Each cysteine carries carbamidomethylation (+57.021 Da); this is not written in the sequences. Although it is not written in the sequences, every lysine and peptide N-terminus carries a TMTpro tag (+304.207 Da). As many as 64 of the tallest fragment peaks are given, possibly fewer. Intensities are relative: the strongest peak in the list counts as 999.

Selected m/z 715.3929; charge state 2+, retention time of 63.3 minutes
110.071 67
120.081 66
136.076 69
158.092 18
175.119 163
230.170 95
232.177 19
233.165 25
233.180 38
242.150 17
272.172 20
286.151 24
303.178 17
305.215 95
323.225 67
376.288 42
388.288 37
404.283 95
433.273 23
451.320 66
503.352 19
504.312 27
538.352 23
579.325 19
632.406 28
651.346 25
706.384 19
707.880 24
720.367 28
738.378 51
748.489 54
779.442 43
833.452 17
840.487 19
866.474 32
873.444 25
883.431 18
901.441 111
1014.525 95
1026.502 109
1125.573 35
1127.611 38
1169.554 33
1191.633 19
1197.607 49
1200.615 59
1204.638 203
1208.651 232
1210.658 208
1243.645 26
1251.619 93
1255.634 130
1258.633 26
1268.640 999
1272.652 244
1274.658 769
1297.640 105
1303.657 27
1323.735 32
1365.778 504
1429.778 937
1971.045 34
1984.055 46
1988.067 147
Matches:
1. VCSSYLLQR	90%
Mass error: -0.5 ppm
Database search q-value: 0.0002
Precursor neutral mass: 1428.771 Da
Stretches of unproven order: none
Fragment annotation:
m/z 136.076: imm Y
m/z 158.092: y1-NH3
m/z 175.119: y1
m/z 286.151: y2-NH3
m/z 303.178: y2
m/z 305.215: cleaved tag
m/z 376.288: a1
m/z 404.283: b1
m/z 651.346: b3
m/z 706.384: prec-H2O++
m/z 720.367: b4-H2O
m/z 738.378: b4
m/z 779.442: y6
m/z 866.474: y7
m/z 873.444: a5
m/z 883.431: b5-H2O
m/z 901.441: b5
m/z 1014.525: b6
m/z 1026.502: y8
m/z 1127.611: b7
m/z 1429.778: prec

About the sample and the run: The sample material stems from Rattus norvegicus. Experimental condition: material: hippocampus; time: young adult (8 weeks old at start); tmt mix: ethanol gavage and water gavage rats; fraction: 9. The proteins had been digested by trypsin. Mass spectrometer: Q Exactive HF.